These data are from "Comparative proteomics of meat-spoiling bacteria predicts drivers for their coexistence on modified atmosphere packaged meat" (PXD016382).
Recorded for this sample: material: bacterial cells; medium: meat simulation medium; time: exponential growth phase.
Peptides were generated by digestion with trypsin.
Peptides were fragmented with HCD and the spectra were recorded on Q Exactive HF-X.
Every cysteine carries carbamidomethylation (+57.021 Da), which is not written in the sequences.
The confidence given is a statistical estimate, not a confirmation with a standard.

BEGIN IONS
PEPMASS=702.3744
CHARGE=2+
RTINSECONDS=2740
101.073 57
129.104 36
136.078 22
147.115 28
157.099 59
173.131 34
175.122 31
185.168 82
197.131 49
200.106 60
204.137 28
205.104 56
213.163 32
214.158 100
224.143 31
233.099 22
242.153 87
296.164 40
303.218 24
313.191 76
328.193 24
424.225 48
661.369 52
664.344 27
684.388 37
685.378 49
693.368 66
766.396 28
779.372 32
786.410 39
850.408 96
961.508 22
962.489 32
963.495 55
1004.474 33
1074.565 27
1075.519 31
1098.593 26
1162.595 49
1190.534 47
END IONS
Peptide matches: {"QLAQIADLM(ox)EAGK": "confident"}
Mods: oxidation on M9 | Molecular formula: C59H102N16O21S | Bond coverage: 8 of 12 | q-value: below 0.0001 | From protein: NADPH:quinone reductase (CKN69_06035, A0A2R8A2Q5) | Location: 263-275 | Protein's organism: Carnobacterium divergens | Observed mass: 1402.734 Da | Residues the ladder does not order: Q1-L2, L8-A11
Fragment ions: 101.07 a1, 129.10 y1-H2O, 147.12 y1, 200.11 int(AQ), 204.14 y2, 214.16 a2, 224.14 b2-H2O, 242.15 b2, 296.16 b3-NH3, 313.19 b3, 424.23 b4-NH3, 664.34 y6, 693.37 p-H2O++, 779.37 y7, 786.41 y8-CH4SO, 850.41 y8, 963.50 y9, 1098.59 y11-CH4SO, 1162.60 y11